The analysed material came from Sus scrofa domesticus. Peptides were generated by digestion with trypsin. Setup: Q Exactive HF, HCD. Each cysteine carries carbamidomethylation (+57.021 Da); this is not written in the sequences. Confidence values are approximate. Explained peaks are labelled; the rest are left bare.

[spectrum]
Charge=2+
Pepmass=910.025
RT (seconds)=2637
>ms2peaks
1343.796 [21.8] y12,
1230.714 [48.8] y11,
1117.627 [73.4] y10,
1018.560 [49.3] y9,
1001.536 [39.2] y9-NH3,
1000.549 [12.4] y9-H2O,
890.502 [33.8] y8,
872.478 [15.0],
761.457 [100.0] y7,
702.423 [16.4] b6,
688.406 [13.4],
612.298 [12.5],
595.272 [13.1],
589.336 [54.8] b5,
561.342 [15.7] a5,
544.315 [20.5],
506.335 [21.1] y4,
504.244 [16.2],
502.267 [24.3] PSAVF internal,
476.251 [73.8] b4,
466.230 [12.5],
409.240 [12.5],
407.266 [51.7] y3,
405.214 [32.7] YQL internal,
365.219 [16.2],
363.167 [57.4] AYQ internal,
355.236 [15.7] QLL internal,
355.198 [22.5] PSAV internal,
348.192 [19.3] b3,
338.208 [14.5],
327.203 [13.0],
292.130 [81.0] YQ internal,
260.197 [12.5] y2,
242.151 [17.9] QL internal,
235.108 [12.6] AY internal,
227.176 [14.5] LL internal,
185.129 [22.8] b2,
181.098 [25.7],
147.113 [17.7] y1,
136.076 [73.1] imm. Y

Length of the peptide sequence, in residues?
Number of residues: 16.

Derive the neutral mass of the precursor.
1818.035 Da = 2 × (m/z − 1.00728).

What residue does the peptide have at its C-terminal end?
K (lysine).

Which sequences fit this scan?
IAYQLLVQEPSAVFIK - 99%

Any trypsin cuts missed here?
No site was missed.

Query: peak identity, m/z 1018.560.
The peak at m/z 1018.560 belongs to y9, i.e. the last 9 residues (QEPSAVFIK), charge 1+.

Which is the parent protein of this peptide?
Obscurin (A0A480NF45), residues 348 to 363; number of other genes with the same peptide: 2.

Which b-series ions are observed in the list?
b2, b3, b4, b5 and b6.